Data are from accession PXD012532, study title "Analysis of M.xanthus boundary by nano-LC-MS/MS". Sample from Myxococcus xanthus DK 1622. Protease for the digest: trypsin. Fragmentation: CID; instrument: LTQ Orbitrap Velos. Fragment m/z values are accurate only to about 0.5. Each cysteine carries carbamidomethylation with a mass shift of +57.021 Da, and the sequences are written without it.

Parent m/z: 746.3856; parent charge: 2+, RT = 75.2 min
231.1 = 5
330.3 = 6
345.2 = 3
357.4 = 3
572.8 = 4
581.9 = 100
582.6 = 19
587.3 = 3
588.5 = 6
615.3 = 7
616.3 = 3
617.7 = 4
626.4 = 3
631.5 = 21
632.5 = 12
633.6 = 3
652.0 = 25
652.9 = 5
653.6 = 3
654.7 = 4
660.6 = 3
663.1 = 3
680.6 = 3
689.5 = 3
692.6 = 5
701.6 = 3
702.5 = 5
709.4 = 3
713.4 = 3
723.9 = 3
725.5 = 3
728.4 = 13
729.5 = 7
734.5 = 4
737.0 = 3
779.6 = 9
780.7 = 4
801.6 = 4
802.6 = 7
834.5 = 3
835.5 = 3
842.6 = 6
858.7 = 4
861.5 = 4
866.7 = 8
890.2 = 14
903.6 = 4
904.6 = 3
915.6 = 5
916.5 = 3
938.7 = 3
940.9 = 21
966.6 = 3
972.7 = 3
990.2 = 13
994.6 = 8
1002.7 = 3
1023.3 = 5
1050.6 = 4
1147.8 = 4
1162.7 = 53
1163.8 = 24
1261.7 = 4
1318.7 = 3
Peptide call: MVVPAGASSFAEGLR, high, 99%
Molecular formula: C65H106N18O20S; Error: +1.0 ppm; Explained intensity: 49%; Bonds covered: 7 of 14; Species: Myxococcus xanthus; Termini: one end was not made by the enzyme; Stretches of unproven order: M1-V2, P4-A5, G6-A7, F10-E12, G13-R15
Assignments: 581.9: y12(2+); 1162.7: y12; 1163.8: y12 13C; 631.5: y13(2+); 779.6: y7; 994.6: y10; 866.7: y8; 330.3: b3; 692.6: y6; 231.1: b2; 780.7: y7 13C; 1147.8: b12; 1261.7: y13; 345.2: y3; 713.4: b8; 626.4: b7